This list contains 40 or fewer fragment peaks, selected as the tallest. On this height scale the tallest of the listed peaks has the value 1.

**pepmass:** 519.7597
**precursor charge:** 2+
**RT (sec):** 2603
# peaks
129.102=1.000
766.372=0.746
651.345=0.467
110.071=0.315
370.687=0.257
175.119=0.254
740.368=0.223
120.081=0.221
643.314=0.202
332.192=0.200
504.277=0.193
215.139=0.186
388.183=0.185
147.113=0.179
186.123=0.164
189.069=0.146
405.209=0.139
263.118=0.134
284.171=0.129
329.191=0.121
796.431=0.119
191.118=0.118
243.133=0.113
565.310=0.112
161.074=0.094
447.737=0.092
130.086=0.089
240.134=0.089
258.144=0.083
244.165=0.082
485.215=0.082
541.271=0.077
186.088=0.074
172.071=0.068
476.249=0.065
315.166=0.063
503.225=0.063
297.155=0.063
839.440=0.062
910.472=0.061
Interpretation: SGKDFVTER (confidence 0.90)
Mods: none | Calculated mass: 1037.5142 Da | Intensity explained: 33% | Cleavages seen: 7 of 8 | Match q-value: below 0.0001 | Protein match: Phosphomevalonate kinase (Pmvk, Q9D1G2) | Residues: 20-28 | Neutral mass: 1037.505 Da | Residues whose order the peaks leave open: T7-E8
Annotated peaks: {"120.081": "imm F", "175.119": "y1", "388.183": "b4", "405.209": "y3", "447.737": "y7++", "476.249": "y8++", "504.277": "y4", "651.345": "y5", "766.372": "y6"}
Probable co-eluting peptide: KANAIPDGPR (2+), giving y3 329.191, y5 541.271, y8 839.440, y9 910.472

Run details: Sample from Mus musculus. The sample was digested using trypsin. Fragmentation by HCD; spectra measured on Orbitrap Exploris 480.